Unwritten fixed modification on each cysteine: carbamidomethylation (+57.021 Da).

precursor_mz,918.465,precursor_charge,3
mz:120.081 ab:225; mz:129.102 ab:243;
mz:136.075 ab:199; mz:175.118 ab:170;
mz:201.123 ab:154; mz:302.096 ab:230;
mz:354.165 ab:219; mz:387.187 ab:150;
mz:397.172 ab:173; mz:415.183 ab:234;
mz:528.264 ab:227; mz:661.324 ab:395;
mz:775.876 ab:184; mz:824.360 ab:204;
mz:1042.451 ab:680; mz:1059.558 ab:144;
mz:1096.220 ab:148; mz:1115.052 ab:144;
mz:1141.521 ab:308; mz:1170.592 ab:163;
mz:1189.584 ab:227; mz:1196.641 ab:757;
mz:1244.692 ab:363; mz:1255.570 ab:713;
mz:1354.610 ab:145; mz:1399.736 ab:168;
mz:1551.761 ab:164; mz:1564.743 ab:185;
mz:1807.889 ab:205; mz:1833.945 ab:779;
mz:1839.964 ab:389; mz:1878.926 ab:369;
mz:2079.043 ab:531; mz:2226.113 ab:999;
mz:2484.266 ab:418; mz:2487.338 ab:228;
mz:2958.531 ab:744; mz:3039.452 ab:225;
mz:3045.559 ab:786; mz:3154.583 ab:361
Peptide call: EGDLLFTVAKDPIVNVW[Dioxidation]YSVNGER - 0.85
Formula: C124H189N31O40 | Backbone bonds with an ion: 12 of 23 | Stretches of unproven order: E1-D3, T7-V8, K10-I13, W17-Y18, S19-E23
What each peak is: 120.081 (imm(F)), 136.075 (imm(Y)), 175.118 (y1), 201.123 (TV internal), 302.096 (b3), 387.187 (a4), 397.172 (b4-H2O), 415.183 (b4), 528.264 (b5), 661.324 (y6), 1042.451 (y8), 1141.521 (y9), 1255.570 (y10), 1399.736 (b13), 1807.889 (y15), 1878.926 (y16), 2079.043 (y18), 2226.113 (y19)

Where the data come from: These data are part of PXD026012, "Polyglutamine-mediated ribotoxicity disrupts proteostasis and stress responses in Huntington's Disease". Organisms in this study: Homo sapiens and Mus musculus. The study asks how polyglutamine-expanded huntingtin disrupts translation, leading to ribosome pausing, collisions and eIF5A depletion in Huntington's disease models. Proteomics was done on isolated polysomes, including RNase-digested polysomes, and on detergent-resistant aggregate fractions from HD mouse brain and cultured cells. The sample: method: HCD, Orbitrap MS/MS peak list (MaxQuant). The digestion used trypsin. Where isotope peaks gave a fragment's charge, it was converted to its singly charged m/z.